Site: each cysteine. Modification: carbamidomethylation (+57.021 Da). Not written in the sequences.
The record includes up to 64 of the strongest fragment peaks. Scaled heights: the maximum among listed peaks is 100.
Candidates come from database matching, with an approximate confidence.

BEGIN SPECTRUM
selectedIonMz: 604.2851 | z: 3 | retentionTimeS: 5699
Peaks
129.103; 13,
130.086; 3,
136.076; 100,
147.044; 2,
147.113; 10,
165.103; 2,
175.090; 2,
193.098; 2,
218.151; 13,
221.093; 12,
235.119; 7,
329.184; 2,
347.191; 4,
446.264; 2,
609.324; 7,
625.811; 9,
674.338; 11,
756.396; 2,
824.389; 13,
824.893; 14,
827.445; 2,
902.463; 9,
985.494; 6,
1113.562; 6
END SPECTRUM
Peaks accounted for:
- 147.113: y1 +K
- 218.151: y2 +A
- 347.191: y3 +E
- 446.264: y4 +V
- 609.324: y5 +Y
- 756.396: y6 +F
- 827.445: y7 +A
- 985.494: y9 +SA
- 1113.562: y10 +Q
- 625.811: y11²⁺ +H
- 674.338: y12²⁺ +P
- 824.389: y15²⁺ +GEN
- 221.093: b2 +YG
- 129.103: y1-H2O
- 130.086: y1-NH3
- 329.184: y3-H2O
- 193.098: a2
- 235.119: int. PH
- 136.076: immonium Y
- 824.893: y15²⁺ isotope
Best hit: YGENPHQSAAFYVEAK (99%)
Mods: none | Molecular formula: C82H115N21O26 | Calculated mass: 1809.8322 Da | Intensity explained: 94% | Cleavages seen: 13 of 15 | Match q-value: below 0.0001 | Protein's organism: Pseudomonas putida | Residues whose order the peaks leave open: E3-N4, S8-A9

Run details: Organism: Pseudomonas putida KT2440. Recorded for this sample: strain: PaW85 (KT2440 isogenic); material: whole cells; genotype: rluA deletion; medium: M9 glucose + casamino acids; time: mid-log phase. The digest was prepared with trypsin. Instrument | LTQ Orbitrap XL.